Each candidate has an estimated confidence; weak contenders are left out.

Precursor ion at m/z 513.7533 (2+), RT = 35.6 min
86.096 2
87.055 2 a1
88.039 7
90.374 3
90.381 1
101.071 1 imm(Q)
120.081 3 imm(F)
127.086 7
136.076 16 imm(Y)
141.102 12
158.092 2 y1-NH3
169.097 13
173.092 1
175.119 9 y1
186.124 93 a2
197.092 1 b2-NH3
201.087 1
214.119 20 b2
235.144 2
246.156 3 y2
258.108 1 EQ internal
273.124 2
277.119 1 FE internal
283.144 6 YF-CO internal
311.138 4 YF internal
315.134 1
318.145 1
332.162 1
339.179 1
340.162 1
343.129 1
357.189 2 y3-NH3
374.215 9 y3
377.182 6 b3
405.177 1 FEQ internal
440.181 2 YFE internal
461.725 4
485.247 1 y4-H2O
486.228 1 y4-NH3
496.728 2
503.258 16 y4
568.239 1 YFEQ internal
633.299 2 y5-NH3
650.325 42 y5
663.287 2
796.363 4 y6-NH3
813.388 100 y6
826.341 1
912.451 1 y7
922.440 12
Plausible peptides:
* NVYFEQAR: secure
Molecular formula: C46H67N13O14
Calculated mass: 1025.4930 Da
Explained intensity: 81%
Bond coverage: 7 of 7
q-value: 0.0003
Neutral mass: 1025.492 Da

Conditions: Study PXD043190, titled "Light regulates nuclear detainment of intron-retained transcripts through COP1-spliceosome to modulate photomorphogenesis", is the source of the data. Species: Arabidopsis thaliana. Recorded for this sample: genotype: DCS3 overexpression (HA tag); treatment: immunoprecipitation bait DCS3 (HA tag). Proteolytic enzyme: trypsin. The peptide ions were fragmented by HCD; the mass spectrometer was Orbitrap Fusion.